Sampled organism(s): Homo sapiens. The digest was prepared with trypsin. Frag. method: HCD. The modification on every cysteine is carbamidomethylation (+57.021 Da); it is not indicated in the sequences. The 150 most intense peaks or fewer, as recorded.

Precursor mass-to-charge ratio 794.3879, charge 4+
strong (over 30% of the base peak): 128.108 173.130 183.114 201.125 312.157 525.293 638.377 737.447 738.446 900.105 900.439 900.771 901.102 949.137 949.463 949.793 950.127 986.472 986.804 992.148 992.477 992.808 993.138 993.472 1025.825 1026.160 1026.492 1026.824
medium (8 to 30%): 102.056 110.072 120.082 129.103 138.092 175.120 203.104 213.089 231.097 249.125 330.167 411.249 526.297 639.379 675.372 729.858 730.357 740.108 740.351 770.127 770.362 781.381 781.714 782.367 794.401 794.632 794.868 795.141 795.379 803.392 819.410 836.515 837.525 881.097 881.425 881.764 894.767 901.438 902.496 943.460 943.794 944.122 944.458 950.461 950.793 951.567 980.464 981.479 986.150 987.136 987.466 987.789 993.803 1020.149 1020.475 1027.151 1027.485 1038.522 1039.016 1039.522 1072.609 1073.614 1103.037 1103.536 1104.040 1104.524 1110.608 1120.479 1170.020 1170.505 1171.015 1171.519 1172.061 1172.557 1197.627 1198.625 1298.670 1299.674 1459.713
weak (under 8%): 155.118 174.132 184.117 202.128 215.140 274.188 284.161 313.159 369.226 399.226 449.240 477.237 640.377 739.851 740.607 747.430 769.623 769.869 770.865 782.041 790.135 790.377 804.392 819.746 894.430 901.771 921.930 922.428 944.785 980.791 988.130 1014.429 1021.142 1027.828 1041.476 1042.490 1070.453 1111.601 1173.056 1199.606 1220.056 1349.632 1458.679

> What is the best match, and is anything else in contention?
VTEFGGELHEDGGKLFCTSCNVVLNHVR (prob. 99%)

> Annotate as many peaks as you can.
{"102.06": "immonium E", "110.07": "immonium H", "120.08": "immonium F", "173.13": "a2", "174.13": "a2 isotope", "175.12": "y1", "183.11": "b2-H2O", "184.12": "b2-H2O isotope", "201.13": "b2", "202.13": "b2 isotope", "203.10": "int(TE-CO)", "213.09": "int(TE-H2O)", "231.10": "int(TE)", "274.19": "y2", "312.16": "b3-H2O", "313.16": "b3-H2O isotope", "330.17": "b3", "369.23": "y6++", "411.25": "y3", "449.24": "a4", "477.24": "b4", "525.29": "y4", "526.30": "y4 isotope", "638.38": "y5", "639.38": "y5 isotope", "640.38": "y5 2nd isotope", "729.86": "y12++", "730.36": "y12++ isotope", "737.45": "y6", "738.45": "y6 isotope", "769.62": "y27++++", "769.87": "y27++++ isotope", "770.13": "y27++++ 2nd isotope", "781.38": "y20+++", "781.71": "y20+++ isotope", "782.04": "y20+++ 2nd isotope", "790.14": "precursor-NH3++++", "803.39": "y13++", "836.52": "y7", "837.53": "y7 isotope", "881.10": "y23+++", "881.43": "y23+++ isotope", "881.76": "y23+++ 2nd isotope", "900.11": "y24+++", "900.44": "y24+++ isotope", "900.77": "y24+++ 2nd isotope", "901.10": "y24+++ 3rd isotope", "949.14": "y25+++", "949.46": "y25+++ isotope", "949.79": "y25+++ 2nd isotope", "950.13": "y25+++ 3rd isotope", "980.46": "b18-H2O++", "992.15": "y26+++", "992.48": "y26+++ isotope", "992.81": "y26+++ 2nd isotope", "993.14": "y26+++ 3rd isotope", "1025.83": "y27+++", "1026.16": "y27+++ isotope", "1026.49": "y27+++ 2nd isotope", "1026.82": "y27+++ 3rd isotope", "1038.52": "y18++", "1039.02": "y18++ isotope", "1039.52": "y18++ 2nd isotope", "1103.04": "y19++", "1103.54": "y19++ isotope", "1104.04": "y19++ 2nd isotope", "1170.02": "b21++", "1197.63": "y10", "1198.63": "y10 isotope", "1298.67": "y11", "1299.67": "y11 isotope"}